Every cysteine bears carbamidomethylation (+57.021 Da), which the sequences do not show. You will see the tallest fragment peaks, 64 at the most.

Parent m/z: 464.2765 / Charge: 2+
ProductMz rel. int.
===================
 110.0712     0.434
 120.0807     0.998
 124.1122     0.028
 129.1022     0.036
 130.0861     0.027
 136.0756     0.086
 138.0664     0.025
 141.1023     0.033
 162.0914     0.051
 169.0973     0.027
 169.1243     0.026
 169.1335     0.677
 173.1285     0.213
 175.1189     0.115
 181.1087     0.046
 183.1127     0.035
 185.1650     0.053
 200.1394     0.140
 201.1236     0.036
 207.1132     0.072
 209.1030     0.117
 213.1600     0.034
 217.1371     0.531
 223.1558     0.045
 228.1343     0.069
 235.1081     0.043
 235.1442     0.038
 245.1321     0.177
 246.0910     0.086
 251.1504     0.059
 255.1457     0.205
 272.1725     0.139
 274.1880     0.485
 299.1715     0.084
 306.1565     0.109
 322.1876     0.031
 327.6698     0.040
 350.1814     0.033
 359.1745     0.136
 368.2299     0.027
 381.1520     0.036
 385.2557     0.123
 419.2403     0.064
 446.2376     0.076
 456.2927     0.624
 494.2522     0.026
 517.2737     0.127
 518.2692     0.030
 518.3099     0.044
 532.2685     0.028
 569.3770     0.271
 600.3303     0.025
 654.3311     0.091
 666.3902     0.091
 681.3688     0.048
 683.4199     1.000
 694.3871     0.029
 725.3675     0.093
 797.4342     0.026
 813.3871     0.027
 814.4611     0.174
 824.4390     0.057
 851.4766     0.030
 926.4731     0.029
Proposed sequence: LMNIALPR
Assignment confidence: 0.99
PTMs: none
Elemental formula: C41H74N12O10S
Explained intensity: 46%
Precursor neutral mass: 926.538 Da
Fragment ions: 175.1189 y1; 272.1725 y2; 385.2557 y3; 456.2927 y4; 569.3770 y5; 683.4199 y6; 814.4611 y7; 245.1321 b2; 359.1745 b3; 255.1457 y2-NH3; 368.2299 y3-NH3; 666.3902 y6-NH3; 797.4342 y7-NH3; 217.1371 a2; 200.1394 int(NI-CO); 228.1343 int(NI); 246.0910 int(MN); 299.1715 int(NIA)
Likely interfering peptide: FSIPAHLVYVAHAGDVR, 4+, precursor 463.75. Ions: 235.1081 b2; 274.1880 y2; 446.2376 y4; 517.2737 y5; 654.3311 y6; 725.3675 y7; 824.4390 y8

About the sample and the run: enzyme=trypsin. Which instrument and fragmentation? Orbitrap Exploris 480 and HCD.